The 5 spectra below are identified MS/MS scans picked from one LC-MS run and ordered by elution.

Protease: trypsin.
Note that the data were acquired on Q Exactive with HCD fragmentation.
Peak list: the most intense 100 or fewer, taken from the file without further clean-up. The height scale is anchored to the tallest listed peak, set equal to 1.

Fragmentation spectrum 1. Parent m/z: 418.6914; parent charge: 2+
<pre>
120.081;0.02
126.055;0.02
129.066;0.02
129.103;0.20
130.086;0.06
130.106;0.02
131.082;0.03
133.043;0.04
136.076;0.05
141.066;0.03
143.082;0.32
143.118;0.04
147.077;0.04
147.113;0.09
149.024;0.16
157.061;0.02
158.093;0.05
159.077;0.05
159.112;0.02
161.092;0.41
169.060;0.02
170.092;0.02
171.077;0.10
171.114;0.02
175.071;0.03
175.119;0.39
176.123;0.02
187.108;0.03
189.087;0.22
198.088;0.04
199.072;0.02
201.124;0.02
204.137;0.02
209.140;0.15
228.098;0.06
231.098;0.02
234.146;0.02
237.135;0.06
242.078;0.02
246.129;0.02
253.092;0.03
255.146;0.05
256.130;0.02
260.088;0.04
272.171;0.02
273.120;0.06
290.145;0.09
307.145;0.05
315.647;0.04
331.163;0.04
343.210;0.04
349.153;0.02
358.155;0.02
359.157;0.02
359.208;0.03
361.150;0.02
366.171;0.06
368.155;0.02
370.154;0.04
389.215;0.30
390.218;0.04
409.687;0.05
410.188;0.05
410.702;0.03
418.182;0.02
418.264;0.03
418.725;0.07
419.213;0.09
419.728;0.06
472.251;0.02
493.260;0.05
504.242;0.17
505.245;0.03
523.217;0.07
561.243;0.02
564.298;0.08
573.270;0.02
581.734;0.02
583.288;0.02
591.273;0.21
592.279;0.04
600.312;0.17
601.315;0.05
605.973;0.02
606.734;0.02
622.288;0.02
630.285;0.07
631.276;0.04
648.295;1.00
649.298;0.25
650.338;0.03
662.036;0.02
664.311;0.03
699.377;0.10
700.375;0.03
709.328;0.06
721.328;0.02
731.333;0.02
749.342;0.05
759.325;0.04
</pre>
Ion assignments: y1 at 175.119 | y2 at 290.145 | y3 at 389.215 | y4 at 504.242 | y5 at 591.273 | y6 at 648.295 | y7 at 749.342 | b2 at 189.087 | y1-17 at 158.093 | y2-17 at 273.120 | y6-18 at 630.285 | y6-18^2 at 315.647 | y7-18 at 731.333 | y7-18^2 at 366.171 | b2-18 at 171.077 | b3-18 at 228.098 | a2 at 161.092 | p-18^2 at 409.687 | TG-28 internal at 131.082 | TG-18 internal at 141.066 | TG internal at 159.077 | GSD-18 internal at 242.078 | GSD internal at 260.088 | GSDV internal at 359.157 | y1 M+1 at 176.123 | y3 M+1 at 390.218 | p-18^2 M+1 at 410.188 | y4 M+1 at 505.245 | y5 M+1 at 592.279 | y6 M+1 at 649.298
Proposed sequence: STGSDVDR
Conf.: near certain

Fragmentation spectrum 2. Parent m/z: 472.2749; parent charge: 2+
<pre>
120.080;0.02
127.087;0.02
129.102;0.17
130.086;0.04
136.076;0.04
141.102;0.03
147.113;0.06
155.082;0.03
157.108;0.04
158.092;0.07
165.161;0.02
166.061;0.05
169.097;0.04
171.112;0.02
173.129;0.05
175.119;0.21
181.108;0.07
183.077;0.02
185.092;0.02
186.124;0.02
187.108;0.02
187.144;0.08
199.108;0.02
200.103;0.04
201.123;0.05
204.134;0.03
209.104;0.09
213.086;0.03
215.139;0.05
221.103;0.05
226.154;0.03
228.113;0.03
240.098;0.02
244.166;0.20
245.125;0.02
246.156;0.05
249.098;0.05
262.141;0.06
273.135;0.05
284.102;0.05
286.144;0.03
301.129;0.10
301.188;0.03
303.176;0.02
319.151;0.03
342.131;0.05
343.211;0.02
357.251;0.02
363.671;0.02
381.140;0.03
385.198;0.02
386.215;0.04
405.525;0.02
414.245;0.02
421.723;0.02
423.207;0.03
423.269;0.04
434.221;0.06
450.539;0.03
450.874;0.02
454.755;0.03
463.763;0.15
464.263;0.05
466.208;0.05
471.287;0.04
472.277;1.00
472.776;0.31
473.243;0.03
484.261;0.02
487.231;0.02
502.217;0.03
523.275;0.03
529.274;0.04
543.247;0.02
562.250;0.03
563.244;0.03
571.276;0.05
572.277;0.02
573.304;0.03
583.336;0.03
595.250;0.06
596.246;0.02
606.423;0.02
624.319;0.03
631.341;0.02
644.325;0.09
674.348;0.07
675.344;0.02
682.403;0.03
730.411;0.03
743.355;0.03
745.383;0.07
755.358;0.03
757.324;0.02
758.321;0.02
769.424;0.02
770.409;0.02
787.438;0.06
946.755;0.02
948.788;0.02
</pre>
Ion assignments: y1 at 175.119 | y7 at 787.438 | b3 at 385.198 | b4 at 484.261 | b5 at 583.336 | b6 at 682.403 | b7 at 769.424 | y1-18 at 157.108 | y1-17 at 158.092 | y2-17 at 245.125 | y3-18 at 343.211 | y7-17 at 770.409 | p-17^2 at 463.763 | p^2 at 472.277 | p-17^2 M+1 at 464.263 | p^2 M+1 at 472.776
Proposed sequence: RNNVVVSR
Conf.: near certain

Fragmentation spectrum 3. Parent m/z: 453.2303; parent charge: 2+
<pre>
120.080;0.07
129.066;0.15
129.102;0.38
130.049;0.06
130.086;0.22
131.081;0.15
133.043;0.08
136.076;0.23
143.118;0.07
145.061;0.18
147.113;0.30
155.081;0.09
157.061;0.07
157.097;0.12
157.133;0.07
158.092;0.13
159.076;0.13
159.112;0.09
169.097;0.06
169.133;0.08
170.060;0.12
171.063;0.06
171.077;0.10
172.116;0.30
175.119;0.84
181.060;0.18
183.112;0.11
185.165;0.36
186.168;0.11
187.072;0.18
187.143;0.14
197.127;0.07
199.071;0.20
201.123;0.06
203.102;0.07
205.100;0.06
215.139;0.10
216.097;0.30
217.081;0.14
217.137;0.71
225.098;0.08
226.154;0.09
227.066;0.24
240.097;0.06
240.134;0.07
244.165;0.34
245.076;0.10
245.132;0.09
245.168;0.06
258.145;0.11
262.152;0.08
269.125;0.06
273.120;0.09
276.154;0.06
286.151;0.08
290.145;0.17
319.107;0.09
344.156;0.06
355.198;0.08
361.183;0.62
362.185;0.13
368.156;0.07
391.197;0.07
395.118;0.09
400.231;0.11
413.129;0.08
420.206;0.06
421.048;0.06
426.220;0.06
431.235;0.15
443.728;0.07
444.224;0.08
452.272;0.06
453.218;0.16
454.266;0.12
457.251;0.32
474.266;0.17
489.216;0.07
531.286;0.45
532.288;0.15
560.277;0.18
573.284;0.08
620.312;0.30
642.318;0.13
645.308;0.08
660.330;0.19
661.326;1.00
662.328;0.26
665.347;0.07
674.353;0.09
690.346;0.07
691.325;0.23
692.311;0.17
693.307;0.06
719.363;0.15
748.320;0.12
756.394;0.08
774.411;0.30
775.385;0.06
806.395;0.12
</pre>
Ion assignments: y1 at 175.119 | y3 at 431.235 | y4 at 560.277 | y5 at 661.326 | y6 at 774.411 | b2 at 245.132 | y1-17 at 158.092 | y2-17 at 286.151 | y6-18 at 756.394 | a2 at 217.137 | p-18^2 at 444.224 | y5 M+1 at 662.328
Proposed sequence: MLTEQQR
Conf.: very likely

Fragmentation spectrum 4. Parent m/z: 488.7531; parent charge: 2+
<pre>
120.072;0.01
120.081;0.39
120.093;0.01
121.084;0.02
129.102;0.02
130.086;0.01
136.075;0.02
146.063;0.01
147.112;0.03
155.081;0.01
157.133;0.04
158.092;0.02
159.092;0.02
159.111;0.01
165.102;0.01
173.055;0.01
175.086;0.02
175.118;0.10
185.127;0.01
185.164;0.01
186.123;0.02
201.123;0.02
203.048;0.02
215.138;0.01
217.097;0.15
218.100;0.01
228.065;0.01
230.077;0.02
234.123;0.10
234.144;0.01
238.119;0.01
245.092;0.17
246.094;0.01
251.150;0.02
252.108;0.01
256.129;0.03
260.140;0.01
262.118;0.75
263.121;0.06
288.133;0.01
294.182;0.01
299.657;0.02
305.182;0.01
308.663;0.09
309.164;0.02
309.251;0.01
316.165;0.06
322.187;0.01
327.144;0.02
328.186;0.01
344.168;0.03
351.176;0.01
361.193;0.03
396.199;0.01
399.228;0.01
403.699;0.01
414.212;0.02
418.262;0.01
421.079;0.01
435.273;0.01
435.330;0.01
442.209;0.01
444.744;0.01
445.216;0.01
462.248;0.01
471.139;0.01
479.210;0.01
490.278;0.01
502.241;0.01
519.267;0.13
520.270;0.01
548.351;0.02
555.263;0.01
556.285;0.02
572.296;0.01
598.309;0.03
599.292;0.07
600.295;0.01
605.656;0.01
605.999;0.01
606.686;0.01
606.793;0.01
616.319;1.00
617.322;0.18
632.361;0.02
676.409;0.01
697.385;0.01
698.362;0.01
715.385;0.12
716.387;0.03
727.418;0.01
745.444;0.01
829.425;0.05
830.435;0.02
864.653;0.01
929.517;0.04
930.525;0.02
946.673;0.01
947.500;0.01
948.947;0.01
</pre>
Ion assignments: y1 at 175.118 | y3 at 462.248 | y4 at 519.267 | y4^2 at 260.140 | y5^2 at 308.663 | y6 at 715.385 | y7 at 829.425 | b2 at 262.118 | b3 at 361.193 | b6 at 616.319 | y1-17 at 158.092 | y2-17 at 344.168 | y3-17 at 445.216 | y4-17 at 502.241 | y5-18^2 at 299.657 | y6-18 at 697.385 | y6-17 at 698.362 | b2-17 at 245.092 | b6-18 at 598.309 | b6-17 at 599.292 | a2 at 234.123 | PG internal at 155.081 | PGT-18 internal at 238.119 | PGT internal at 256.129 | TW internal at 288.133 | PGTW internal at 442.209 | imm. F at 120.081 | imm. W at 159.092 | imm. F M+1 at 121.084 | b2-17 M+1 at 246.094 | b2 M+1 at 263.121 | y5^2 M+1 at 309.164 | y4 M+1 at 520.270 | b6-17 M+1 at 600.295 | b6 M+1 at 617.322 | y6 M+1 at 716.387 | y7 M+1 at 830.435
Proposed sequence: FNVPGTWR
Conf.: near certain

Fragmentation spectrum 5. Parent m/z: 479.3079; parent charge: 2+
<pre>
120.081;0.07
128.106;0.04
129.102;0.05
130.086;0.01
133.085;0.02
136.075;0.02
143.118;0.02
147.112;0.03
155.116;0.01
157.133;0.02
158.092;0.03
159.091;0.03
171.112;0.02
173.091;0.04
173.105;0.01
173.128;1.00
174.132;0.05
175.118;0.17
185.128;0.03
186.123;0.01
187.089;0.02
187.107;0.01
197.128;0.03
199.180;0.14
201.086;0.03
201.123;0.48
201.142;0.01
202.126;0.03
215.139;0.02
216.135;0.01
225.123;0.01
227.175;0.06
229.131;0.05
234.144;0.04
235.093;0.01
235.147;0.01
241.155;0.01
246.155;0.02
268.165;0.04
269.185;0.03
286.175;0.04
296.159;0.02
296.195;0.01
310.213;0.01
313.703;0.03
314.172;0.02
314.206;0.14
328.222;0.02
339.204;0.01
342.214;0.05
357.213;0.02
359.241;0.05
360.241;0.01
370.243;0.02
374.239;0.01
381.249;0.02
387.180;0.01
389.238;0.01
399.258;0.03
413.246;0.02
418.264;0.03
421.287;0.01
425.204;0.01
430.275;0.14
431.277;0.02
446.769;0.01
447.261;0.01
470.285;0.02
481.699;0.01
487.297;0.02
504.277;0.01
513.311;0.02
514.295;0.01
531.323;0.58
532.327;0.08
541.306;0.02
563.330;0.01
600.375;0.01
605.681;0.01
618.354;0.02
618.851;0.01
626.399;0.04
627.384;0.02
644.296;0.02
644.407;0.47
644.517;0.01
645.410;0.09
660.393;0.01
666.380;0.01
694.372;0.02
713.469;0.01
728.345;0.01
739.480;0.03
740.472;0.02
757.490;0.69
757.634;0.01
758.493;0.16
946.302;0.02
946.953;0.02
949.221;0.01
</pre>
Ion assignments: y1 at 175.118 | y2 at 246.155 | y3 at 359.241 | y4 at 430.275 | y5 at 531.323 | y6 at 644.407 | y7 at 757.490 | b2 at 201.123 | b3 at 314.206 | y1-17 at 158.092 | y2-17 at 229.131 | y3-17 at 342.214 | y4-17 at 413.246 | y5-18 at 513.311 | y5-17 at 514.295 | y6-18 at 626.399 | y6-17 at 627.384 | y6-18^2 at 313.703 | y7-18 at 739.480 | y7-18^2 at 370.243 | b3-18 at 296.195 | a2 at 173.128 | AL-28 internal at 157.133 | TA internal at 173.091 | AL internal at 185.128 | LT-18 internal at 197.128 | IL-28 internal at 199.180 | LT internal at 215.139 | IL internal at 227.175 | LTA-18 internal at 268.165 | LTA internal at 286.175 | LLT-18 internal at 310.213 | LLT internal at 328.222 | TALA internal at 357.213 | LLTA internal at 399.258 | a2 M+1 at 174.132 | b2 M+1 at 202.126 | y3 M+1 at 360.241 | y4 M+1 at 431.277 | y5 M+1 at 532.327 | y6 M+1 at 645.410 | y7 M+1 at 758.493
Proposed sequence: SILLTALAR
Conf.: near certain